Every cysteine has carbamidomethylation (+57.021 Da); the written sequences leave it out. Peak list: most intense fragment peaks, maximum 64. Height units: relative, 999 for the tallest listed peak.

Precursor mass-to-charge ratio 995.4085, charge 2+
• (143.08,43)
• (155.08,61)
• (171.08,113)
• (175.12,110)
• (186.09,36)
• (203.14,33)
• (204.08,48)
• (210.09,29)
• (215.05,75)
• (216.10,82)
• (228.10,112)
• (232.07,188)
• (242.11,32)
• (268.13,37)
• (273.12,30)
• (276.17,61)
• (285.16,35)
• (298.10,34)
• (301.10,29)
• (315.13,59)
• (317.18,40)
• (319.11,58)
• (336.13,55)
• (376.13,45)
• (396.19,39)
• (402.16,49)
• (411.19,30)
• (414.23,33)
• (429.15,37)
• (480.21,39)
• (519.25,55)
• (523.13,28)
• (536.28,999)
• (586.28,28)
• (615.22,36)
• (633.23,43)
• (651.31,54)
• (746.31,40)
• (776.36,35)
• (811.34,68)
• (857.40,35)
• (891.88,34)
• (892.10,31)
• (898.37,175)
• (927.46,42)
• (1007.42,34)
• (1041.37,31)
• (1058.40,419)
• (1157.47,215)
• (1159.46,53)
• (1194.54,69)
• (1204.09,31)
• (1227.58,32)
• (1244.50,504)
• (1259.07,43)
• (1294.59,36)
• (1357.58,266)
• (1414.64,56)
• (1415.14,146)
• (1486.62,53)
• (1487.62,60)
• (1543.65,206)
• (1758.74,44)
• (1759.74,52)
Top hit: ACSQGELSVCSCDPYTR
Probability correct: 99%
Chemical formula: C78H124N24O31S3
Precursor mass error: -0.1 ppm
Share of listed intensity explained: 73%
Bond coverage: 14 of 16
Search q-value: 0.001
From protein: Protein Wnt-2b (WNT2B, Q93097)
Residues: 157-173
Species: Homo sapiens
Observed mass: 1988.802 Da
Order taken from the database: A1-C2, P14-Y15
Ions assigned:
- y4, 536.28
- y10, 1244.50
- y8, 1058.40
- y11, 1357.58
- y9, 1157.47
- y13, 1543.65
- b2, 232.07
- y7, 898.37
- y1, 175.12
- SQ internal, 216.10
- y6, 811.34
- y2, 276.17
- y12 13C, 1487.62
- QGE internal, 315.13
- b3, 319.11
- y4-NH3, 519.25
- y5, 651.31
- y12, 1486.62
- y15 13C, 1759.74
- SQGE internal, 402.16
- a2, 204.08
- CSQ internal, 376.13
- y15, 1758.74
- b6, 633.23
- b7, 746.31
- b4-H2O, 429.15
- QG internal, 186.09
- b6-H2O, 615.22
- y8-NH3, 1041.37
- SQG internal, 273.12
- b3-H2O, 301.10
- CSCD internal, 523.13

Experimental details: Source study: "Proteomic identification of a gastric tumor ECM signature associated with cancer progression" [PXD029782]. Sample source (organism): Homo sapiens. The sample: material: normal distant gastric mucosa ECM (decellularized); clinical group: gastric adenocarcinoma patient. The enzyme used for digestion was trypsin. Which instrument and fragmentation? Q Exactive and HCD.